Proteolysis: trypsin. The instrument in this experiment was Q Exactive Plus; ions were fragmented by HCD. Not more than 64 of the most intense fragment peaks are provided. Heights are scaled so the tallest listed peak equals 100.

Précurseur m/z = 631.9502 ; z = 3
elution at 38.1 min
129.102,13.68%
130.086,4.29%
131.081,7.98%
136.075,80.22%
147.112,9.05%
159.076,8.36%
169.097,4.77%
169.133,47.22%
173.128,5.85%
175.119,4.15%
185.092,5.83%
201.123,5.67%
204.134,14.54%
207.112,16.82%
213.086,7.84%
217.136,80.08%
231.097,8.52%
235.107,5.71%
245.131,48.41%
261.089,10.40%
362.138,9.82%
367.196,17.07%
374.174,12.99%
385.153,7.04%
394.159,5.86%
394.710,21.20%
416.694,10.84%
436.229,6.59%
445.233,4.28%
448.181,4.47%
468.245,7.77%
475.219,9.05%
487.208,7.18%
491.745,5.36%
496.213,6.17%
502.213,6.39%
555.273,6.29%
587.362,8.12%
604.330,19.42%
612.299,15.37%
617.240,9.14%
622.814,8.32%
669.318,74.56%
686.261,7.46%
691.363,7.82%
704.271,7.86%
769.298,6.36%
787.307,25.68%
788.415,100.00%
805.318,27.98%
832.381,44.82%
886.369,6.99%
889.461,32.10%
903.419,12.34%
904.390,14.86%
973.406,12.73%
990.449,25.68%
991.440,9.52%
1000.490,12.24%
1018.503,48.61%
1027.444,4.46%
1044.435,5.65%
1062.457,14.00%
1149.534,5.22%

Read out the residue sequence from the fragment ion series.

A neutral mass of 1892.829 Da follows from the precursor at m/z 631.9502 with charge 3+.

Stepping through the y ions from the C-terminus, beginning from water plus a proton (19.018):
y1 147.112: +128.094 = K
y2 204.134: +57.022 = G
y3 367.196: +163.062 = Y
y4 468.245: +101.049 = T
y5 555.273: +87.028 = S
y6 612.299: +57.026 = G
y7 669.318: +57.019 = G
y8 832.381: +163.063 = Y
y9 903.419: +71.038 = A
y10 990.449: +87.030 = S
From the last y ion to the whole peptide (MH+): 903.39 = a stretch of undetermined residues

The b ladder begins at 1.007 (a proton) and is read from the N-terminus:
b ion 502.213: +501.206 = a stretch of undetermined residues
b ion 617.240: +115.027 = D
b ion 704.271: +87.031 = S
b ion 805.318: +101.047 = T
b ion 904.390: +99.072 = V
b ion 1062.457: +158.067 = a gap that may be A + S, or G + T (this step gives no order)

That gives [501.206 Da]DSTVSAYGGSTYGK; these steps do not settle the rest.

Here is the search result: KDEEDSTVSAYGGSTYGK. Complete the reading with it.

Gap 501.206 -> KDEE (501.207)
The whole peptide comes to 1892.828 Da, against 1892.829 measured.

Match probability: 0.99
Explained peaks:
129.10	y1-H2O
130.09	y1-NH3
131.08	SA-CO internal
136.08	imm Y
147.11	y1
159.08	SA internal
173.13	TV-CO internal
201.12	TV internal
204.13	y2
207.11	AY-CO internal
235.11	AY internal
367.20	y3
394.16	b7-H2O 2+
416.69	y8 2+
468.25	y4
487.21	b9-H2O 2+
496.21	b9 2+
502.21	b4
555.27	y5
612.30	y6
617.24	b5
669.32	y7
686.26	b6-H2O
704.27	b6
787.31	b7-H2O
805.32	b7
832.38	y8
886.37	b8-H2O
903.42	y9
904.39	b8
973.41	b9-H2O
990.45	y10
1062.46	b10
Further peaks fit a co-eluting peptide: LMETPSPTTSAK/2 at m/z 631.82, with b2 245.13, b3 374.17, b4 475.22, y6 604.33, y7 691.36, y8 788.42, y9 889.46, y10 1018.50